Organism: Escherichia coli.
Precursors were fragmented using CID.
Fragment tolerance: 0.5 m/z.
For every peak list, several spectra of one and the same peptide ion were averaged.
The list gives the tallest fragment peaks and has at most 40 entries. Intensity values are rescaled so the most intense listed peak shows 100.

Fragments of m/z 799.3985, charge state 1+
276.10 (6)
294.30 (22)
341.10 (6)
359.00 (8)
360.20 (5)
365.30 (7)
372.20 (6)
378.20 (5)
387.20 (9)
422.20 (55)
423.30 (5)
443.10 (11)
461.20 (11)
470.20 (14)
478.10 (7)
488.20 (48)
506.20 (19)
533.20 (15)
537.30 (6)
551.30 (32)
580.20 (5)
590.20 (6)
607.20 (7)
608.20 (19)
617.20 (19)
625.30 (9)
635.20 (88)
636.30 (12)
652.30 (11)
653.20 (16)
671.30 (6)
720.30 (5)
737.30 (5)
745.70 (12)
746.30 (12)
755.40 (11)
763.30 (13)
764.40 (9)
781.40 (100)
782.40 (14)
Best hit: FTEGAFK
Probability: 99%
Calculated mass: 798.3912 Da
Intensity explained: 62%
Peak assignments:
276.10 y2-H2O+
422.20 y4+
423.30 y4+ isotope
488.20 b5-H2O+
506.20 b5+
533.20 y5-H2O+
551.30 y5+
625.30 a6+
635.20 b6-H2O+
636.30 b6-H2O+ isotope
652.30 y6+
653.20 b6+
781.40 precursor-H2O+